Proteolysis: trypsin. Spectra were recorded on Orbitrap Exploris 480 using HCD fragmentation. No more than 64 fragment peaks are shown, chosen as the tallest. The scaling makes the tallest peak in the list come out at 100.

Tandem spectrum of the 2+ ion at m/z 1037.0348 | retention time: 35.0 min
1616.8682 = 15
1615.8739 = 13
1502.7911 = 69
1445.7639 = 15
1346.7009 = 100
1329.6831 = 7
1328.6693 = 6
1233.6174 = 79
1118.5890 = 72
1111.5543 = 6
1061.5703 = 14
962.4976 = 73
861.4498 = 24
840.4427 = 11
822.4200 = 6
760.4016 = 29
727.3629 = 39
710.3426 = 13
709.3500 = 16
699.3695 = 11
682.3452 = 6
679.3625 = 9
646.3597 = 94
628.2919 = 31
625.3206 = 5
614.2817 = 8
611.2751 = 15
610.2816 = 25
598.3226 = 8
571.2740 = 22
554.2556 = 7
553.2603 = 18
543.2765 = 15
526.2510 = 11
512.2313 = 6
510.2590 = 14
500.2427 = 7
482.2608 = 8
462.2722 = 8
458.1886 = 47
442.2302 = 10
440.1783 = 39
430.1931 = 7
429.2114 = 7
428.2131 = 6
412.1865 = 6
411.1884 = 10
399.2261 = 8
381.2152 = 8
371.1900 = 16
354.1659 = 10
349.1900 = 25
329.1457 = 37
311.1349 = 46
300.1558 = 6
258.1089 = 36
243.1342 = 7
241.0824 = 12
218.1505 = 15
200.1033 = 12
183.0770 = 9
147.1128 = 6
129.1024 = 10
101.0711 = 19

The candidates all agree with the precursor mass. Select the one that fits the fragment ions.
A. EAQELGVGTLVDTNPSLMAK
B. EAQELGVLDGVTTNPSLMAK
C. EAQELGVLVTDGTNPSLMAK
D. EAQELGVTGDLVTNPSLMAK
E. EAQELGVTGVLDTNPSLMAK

Best fit: B
Matched b and y ion counts: 16 for A, 22 for B, 18 for C, 16 for D and 16 for E.

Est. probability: 99%
Annotation:
mz,ion
101.07,immonium Q
129.10,y1-H2O
147.11,y1
183.08,b2-H2O
200.10,internal-AQ
218.15,y2
243.13,internal-EL
258.11,internal-QE
300.16,internal-ELG
311.13,b3-H2O
329.15,b3
349.19,y3
371.19,internal-QEL
399.23,internal-ELGV
428.21,internal-QELG
430.19,a4
440.18,b4-H2O
442.23,internal-AQEL
458.19,b4
462.27,y4
543.28,a5
553.26,b5-H2O
571.27,b5
610.28,b6-H2O
628.29,b6
646.36,y6
699.37,a7
709.35,b7-H2O
710.34,b7-NH3
727.36,b7
760.40,y7
840.44,b8
861.45,y8
962.50,y9
1061.57,y10
1111.55,b11
1118.59,y11
1233.62,y12
1329.68,y13-NH3
1346.70,y13
1445.76,y14
1502.79,y15
1615.87,y16
1616.87,y16 iso1